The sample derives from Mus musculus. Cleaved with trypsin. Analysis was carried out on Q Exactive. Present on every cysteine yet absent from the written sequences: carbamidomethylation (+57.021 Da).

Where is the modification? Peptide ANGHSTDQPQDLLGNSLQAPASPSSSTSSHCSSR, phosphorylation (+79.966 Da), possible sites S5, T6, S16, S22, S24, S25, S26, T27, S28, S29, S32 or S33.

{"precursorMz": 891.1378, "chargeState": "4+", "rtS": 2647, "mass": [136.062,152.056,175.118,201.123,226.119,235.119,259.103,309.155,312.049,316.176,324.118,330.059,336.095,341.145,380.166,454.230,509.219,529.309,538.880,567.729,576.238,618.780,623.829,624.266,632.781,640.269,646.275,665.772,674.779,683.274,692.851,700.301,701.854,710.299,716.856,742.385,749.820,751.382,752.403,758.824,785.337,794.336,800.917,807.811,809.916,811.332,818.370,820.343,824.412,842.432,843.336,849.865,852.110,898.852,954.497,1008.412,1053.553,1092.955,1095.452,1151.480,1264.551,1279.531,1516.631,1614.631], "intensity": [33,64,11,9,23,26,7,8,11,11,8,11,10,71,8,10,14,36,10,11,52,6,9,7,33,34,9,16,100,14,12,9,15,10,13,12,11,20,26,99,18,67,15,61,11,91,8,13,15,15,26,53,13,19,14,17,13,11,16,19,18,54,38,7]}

The location is S22: ANGHSTDQPQDLLGNSLQAPAS(ph)PSSSTSSHCSSR. The signal assigned to y12²⁺ at 640.269 and y12 at 1279.531 is compatible with S22 and not with S24. Fits S22, not S25: y12²⁺ at 640.269, y10 at 1095.452 and y12 at 1279.531. There is a fit between y12²⁺ at 640.269, y9 at 1008.412 and y12 at 1279.531 and S22, and none between y12²⁺ at 640.269, y9 at 1008.412 and y12 at 1279.531 and S26.

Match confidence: 99%
Peak assignments: 175.118: y1, 509.219: y4, 646.275: y5, 820.343: y7, 1008.412: y9, 1095.452: y10, 1279.531: y12, 640.269: y12²⁺, 1614.631: y15, 807.811: y15²⁺, 538.880: y15³⁺, 843.336: y16²⁺, 1092.955: y21²⁺, 380.166: b4, 683.274: b7, 811.332: b8, 1151.480: b11, 576.238: b11²⁺, 1264.551: b12, 632.781: b12²⁺, 818.370: b16²⁺, 674.779: y13-H3PO4²⁺, 710.299: y14-H3PO4²⁺, 1516.631: y15-H3PO4, 758.824: y15-H3PO4²⁺, 794.336: y16-H3PO4²⁺, 898.852: y17-NH3²⁺, 567.729: b11-NH3²⁺, 624.266: b12-NH3²⁺, 201.123: int. SL, 226.119: int. QP, 259.103: int. GNS, 336.095: int. PAS(ph), 341.145: int. DQP, 454.230: int. PQDL